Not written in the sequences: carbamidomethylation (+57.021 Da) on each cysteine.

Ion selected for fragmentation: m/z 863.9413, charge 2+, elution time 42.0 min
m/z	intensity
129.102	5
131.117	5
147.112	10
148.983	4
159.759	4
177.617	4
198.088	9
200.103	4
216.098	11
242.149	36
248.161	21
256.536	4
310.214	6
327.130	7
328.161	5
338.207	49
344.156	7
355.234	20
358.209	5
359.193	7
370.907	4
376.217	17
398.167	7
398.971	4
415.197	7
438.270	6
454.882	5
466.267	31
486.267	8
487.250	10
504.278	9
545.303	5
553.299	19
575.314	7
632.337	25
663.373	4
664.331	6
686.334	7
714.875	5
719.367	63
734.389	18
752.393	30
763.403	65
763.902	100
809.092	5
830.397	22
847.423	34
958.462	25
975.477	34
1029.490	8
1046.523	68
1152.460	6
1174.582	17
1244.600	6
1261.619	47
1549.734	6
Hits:
1. (pyro)-QLLQSQAQQSGAQQTK	0.99
PTMs: cyclisation to pyroglutamate on the N-terminus | Elemental formula: C71H119N23O27 | Backbone bonds with an ion: 13 of 15 | Protein: Septin-11 (SEPTIN11, Q9NVA2) | Precursor neutral mass: 1725.868 Da
Identified fragments: 147.112 y1, 248.161 y2, 376.217 y3, 504.278 y4, 575.314 y5, 632.337 y6, 719.367 y7, 847.423 y8, 975.477 y9, 1046.523 y10, 1174.582 y11, 1261.619 y12, 338.207 b3, 466.267 b4, 553.299 b5, 752.393 b7, 129.102 y1-H2O, 358.209 y3-H2O, 359.193 y3-NH3, 486.267 y4-H2O, 487.250 y4-NH3, 830.397 y8-NH3, 958.462 y9-NH3, 1029.490 y10-NH3, 686.334 y13-H2O^2+, 664.331 b6-NH3, 734.389 b7-H2O, 310.214 a3, 438.270 a4, 198.088 int QS-H2O, 200.103 int QA, 216.098 int QS, 242.149 int LQ, 328.161 int QAQ, 344.156 int QSQ, 355.234 int LLQ

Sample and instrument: In terms of species, the sample is from Homo sapiens. Sample conditions: strain: HCA2-hTert; material: primary fibroblasts; genotype: wild type; treatment: heavy SILAC labeling (13C6 Arg, 13C6 Lys); time: 4 days of labeling; medium: SILAC MEM with 15% dialyzed FBS; setting: confluent quiescent culture; fraction: 4. MS2 fragmentation method: HCD.